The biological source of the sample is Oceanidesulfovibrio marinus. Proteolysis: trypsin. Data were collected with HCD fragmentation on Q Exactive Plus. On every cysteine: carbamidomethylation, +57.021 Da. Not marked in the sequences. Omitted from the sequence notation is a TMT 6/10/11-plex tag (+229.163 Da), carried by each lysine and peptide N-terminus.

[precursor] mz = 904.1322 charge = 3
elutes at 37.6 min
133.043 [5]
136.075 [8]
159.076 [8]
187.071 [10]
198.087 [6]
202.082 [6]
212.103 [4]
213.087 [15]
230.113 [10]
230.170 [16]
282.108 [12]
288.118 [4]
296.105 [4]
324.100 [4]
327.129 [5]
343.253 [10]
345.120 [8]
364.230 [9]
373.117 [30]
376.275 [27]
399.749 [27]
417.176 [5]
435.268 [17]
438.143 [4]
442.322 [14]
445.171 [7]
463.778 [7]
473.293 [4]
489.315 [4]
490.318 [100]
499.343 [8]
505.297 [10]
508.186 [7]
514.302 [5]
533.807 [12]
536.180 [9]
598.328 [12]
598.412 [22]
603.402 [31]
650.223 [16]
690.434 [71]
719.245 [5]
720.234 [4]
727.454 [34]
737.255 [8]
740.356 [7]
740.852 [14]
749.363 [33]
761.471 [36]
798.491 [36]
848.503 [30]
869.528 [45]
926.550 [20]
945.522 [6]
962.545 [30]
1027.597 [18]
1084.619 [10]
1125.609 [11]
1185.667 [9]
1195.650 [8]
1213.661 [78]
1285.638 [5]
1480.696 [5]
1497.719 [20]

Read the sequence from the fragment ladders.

With a charge of 3+, the precursor at m/z 904.1322 amounts to 2709.375 Da as a neutral molecule.

Here is the y series, read from the C-terminus and starting from water plus a proton (19.018):
y1 376.275: +357.257 = K(+229.16)
y2 490.318: +114.043 = N
y3 603.402: +113.084 = L/I
y4 690.434: +87.032 = S
y5 761.471: +71.037 = A
y6 848.503: +87.032 = S
y7 962.545: +114.042 = N
y8 1125.609: +163.064 = Y
y9 1285.638: +160.029 = C(+57.02)
y11 1497.719: +212.081 = a gap consistent with D + P
The last y ion falls 1212.66 short of MH+, which corresponds to a gap, not read here

b ions in order from the N-terminus, measured from a proton (1.007):
b1 343.253: +342.246 = L/I with the terminal +229.16
b2 442.322: +99.069 = V
b3 499.343: +57.021 = G
b4 598.412: +99.069 = V
b5 727.454: +129.042 = E
b6 798.491: +71.037 = A
b7 869.528: +71.037 = A
b8 926.550: +57.022 = G
b9 1027.597: +101.047 = T
b10 1084.619: +57.022 = G
b11 1213.661: +129.042 = E

Combined: LVGVEAAGTGE<212.081>CYNSASLNK. These steps give only the mass of each gap. I and L are not distinguished.

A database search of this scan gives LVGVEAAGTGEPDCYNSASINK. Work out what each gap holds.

The gap of 212.081 is PD, calculated 212.080.
Total: 2709.369 Da calculated, 2709.375 Da from the precursor.

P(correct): 0.99
Identified fragments: 490.318 y2, 1213.661 b11, 690.434 y4, 869.528 b7, 798.491 b6, 761.471 y5, 727.454 b5, 749.363 y11^2, 603.402 y3, 373.117 internal-PDC, 848.503 y6, 962.545 y7, 376.275 y1, 598.412 b4, 1497.719 y11, 926.550 b8, 1027.597 b9, 230.170 tag ion, 650.223 internal-PDCYN, 213.087 internal-PD, 442.322 b2, 740.852 y11-17^2, 1125.609 y8, 230.113 internal-AGT, 187.071 internal-GE, 343.253 b1, 1084.619 b10, 1185.667 a11, 536.180 internal-PDCY, 136.075 imm. Y, 737.255 internal-PDCYNS, 499.343 b3, 1195.650 b11-18, 159.076 internal-GT, 740.356 y11-18^2, 202.082 internal-NS, 945.522 y7-17, 1285.638 y9, 133.043 imm. C(cam), 1480.696 y11-17, 473.293 y2-17, 212.103 internal-AGT-18, 288.118 internal-TGE, 438.143 internal-CYN, 296.105 internal-CY-28, 324.100 internal-CY